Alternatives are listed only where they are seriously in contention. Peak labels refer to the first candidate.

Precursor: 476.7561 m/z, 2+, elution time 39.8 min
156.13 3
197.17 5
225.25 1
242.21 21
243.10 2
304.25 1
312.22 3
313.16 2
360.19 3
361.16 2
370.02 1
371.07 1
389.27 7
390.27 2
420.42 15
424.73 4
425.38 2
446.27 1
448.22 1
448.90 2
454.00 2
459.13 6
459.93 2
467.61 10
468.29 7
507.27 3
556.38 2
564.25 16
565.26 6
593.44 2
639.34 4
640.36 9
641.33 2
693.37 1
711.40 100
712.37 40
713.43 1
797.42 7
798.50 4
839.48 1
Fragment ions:
| m/z | ion |
|---|---|
| 156.13 | y(1) |
| 360.19 | y(3) |
| 507.27 | y(4) |
| 564.25 | y(5) |
| 711.40 | y(6) |
| 420.42 | y(7) 2+ |
| 242.21 | b(2) |
| 389.27 | b(3) |
| 446.27 | b(4) |
| 593.44 | b(5) |
| 797.42 | b(7) |
| 467.61 | p-H2O 2+ |
| 390.27 | b(3) isotope |
| 565.26 | y(5) isotope |
| 712.37 | y(6) isotope |
| 798.50 | b(7) isotope |
ID: LKFGFGFH
P(correct): 0.99
Runners-up: -
Formula: C49H65N11O9
Calculated mass: 951.4967 Da
Precursor mass error: +1.0 ppm
Bonds covered: 6 of 7
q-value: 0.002
Specificity: one end was not made by the enzyme
Order taken from the database: G6-F7

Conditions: The sample: run type: standard; material: synthetic tryptic peptide pool. Note that the data were acquired on Orbitrap Fusion ETD with CID fragmentation. Fragment masses are of low resolution, good to about 0.5 m/z. Sample: chemically synthesised peptides.